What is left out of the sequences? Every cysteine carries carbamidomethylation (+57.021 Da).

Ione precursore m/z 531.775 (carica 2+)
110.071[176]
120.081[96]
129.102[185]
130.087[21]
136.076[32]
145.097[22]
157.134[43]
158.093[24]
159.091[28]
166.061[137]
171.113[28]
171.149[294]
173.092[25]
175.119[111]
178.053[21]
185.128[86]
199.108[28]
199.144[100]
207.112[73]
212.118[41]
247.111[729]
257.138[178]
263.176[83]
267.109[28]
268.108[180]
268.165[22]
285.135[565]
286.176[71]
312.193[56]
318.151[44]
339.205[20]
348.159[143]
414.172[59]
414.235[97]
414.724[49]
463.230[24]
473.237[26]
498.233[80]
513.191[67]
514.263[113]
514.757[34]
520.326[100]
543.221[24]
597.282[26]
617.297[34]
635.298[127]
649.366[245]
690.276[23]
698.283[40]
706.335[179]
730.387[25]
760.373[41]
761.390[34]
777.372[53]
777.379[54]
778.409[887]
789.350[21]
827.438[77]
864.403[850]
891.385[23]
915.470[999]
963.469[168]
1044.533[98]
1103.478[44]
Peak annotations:
- 110.07: immonium H
- 120.08: immonium F
- 158.09: y1-NH3+
- 171.15: int(VV-CO)
- 175.12: y1+
- 199.14: int(VV)
- 257.14: a2+
- 267.11: int(HE)
- 285.14: b2+
- 414.17: b3+
- 520.33: y4+
- 543.22: b4+
- 649.37: y5+
- 761.39: y6-NH3+
- 778.41: y6+
- 789.35: b6+
- 915.47: y7+
Top hit: FHEEFVVR - 0.90
Modified residues: none
Elemental formula: C50H71N13O13
Share of listed intensity explained: 47%
Backbone bonds with an ion: 6 of 7
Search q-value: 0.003
Protein's organism: Homo sapiens
Cleavage: one end was not made by the enzyme
Order not shown by the fragments: F5-V6

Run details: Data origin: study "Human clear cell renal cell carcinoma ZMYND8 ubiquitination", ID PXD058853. The sample originates from Homo sapiens. Conditions of this sample: strain: HEK293T; material: cell lysate immunoprecipitate; genotype: overexpression of tagged ZMYND8, ubiquitin and SPOP. The digestion used trypsin. Measured on LTQ Orbitrap Elite. Note that fragments of known charge are reported as if singly charged.